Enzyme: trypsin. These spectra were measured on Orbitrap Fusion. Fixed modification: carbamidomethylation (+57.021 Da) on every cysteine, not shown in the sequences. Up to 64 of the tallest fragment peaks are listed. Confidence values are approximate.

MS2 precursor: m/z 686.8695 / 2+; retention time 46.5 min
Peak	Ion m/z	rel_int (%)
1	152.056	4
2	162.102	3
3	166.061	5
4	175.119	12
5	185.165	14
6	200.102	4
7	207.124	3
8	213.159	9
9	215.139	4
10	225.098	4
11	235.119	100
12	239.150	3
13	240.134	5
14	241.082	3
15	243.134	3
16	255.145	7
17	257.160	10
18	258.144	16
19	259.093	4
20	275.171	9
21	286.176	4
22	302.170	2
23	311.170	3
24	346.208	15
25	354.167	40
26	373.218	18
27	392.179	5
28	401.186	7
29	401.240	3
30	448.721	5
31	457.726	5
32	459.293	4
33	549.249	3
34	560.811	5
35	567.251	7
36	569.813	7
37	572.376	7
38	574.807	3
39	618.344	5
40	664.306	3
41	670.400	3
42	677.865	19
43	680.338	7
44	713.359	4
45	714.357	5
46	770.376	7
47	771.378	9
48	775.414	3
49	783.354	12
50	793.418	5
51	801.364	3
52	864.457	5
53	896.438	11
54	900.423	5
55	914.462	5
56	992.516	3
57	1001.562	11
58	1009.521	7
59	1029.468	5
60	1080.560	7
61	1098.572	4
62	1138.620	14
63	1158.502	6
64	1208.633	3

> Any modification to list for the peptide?
No.

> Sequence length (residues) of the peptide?
13 amino acid residues.

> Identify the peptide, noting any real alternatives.
HPHSGAVDLLAQK
Estimated probability: 99%

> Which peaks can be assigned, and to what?
275.17 is y2 +QK, 346.21 is y3 +A, 459.29 is y4 +L, 572.38 is y5 +L, 1001.56 is y10, 1138.62 is y11 +H, 569.81 is y11^2, 618.34 is y12^2 +P, 235.12 is b2 +HP, 801.36 is b8, 401.19 is b8^2, 457.73 is b9^2 +L, 1098.57 is b11 +LA, 257.16 is y2-H2O, 258.14 is y2-NH3, 560.81 is y11-H2O^2, 354.17 is b3-H2O, 783.35 is b8-H2O, 392.18 is b8-H2O^2, 896.44 is b9-H2O, 448.72 is b9-H2O^2, 1009.52 is b10-H2O, 1080.56 is b11-H2O, 207.12 is a2, 677.87 is parent-H2O^2, 200.10 is int AQ, 225.10 is int HS

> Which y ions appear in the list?
y2, y3, y4, y5, y10, y11 and y12.

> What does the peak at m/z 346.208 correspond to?
m/z 346.208 corresponds to y3, i.e. the last 3 residues (AQK), charge 1+.